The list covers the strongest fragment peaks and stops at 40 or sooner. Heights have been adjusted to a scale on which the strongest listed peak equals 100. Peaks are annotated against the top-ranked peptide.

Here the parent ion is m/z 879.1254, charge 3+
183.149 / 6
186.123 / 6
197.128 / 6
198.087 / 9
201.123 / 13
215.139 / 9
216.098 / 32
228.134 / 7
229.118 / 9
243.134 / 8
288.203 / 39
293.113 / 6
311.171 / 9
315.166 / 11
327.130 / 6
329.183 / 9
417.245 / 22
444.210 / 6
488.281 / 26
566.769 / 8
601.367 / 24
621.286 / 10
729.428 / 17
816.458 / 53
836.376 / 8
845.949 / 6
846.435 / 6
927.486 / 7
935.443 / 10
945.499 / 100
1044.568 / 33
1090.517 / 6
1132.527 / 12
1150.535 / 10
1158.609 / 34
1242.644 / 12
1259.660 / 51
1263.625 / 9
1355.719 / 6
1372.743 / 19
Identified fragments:
- internal IT-H2O, 197.128
- internal SQ-H2O, 198.087
- internal LS, 201.123
- internal IT, 215.139
- internal SQ, 216.098
- internal QV, 228.134
- internal VE, 229.118
- internal EI, 243.134
- y2, 288.203
- b2, 293.113
- internal SQL-H2O, 311.171
- internal SQV, 315.166
- internal SQL, 329.183
- y3, 417.245
- internal TNVE, 444.210
- y4, 488.281
- y5, 601.367
- b5, 621.286
- y6, 729.428
- y7, 816.458
- b7, 836.376
- y8-H2O, 927.486
- b8, 935.443
- y8, 945.499
- y9, 1044.568
- b10-H2O, 1132.527
- b10, 1150.535
- y10, 1158.609
- y11, 1259.660
- b11, 1263.625
- y12-NH3, 1355.719
- y12, 1372.743
Call: (+42.01)-YSSQLSQVQSLITNVESQLAEIR
How sure: 0.70
Observed mass: 2634.354 Da

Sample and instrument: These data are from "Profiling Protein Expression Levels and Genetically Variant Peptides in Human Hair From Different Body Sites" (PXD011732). The sample was taken from Homo sapiens. Hair shafts from four body sites of subjects were analysed by label-free shotgun proteomics to test whether protein profiles and genetically variant peptides depend on anatomic site. The aim is forensic identification of individuals and of the site of origin of hair. Enzymatic digestion was performed using trypsin. Fragmentation: HCD; instrument: Q Exactive.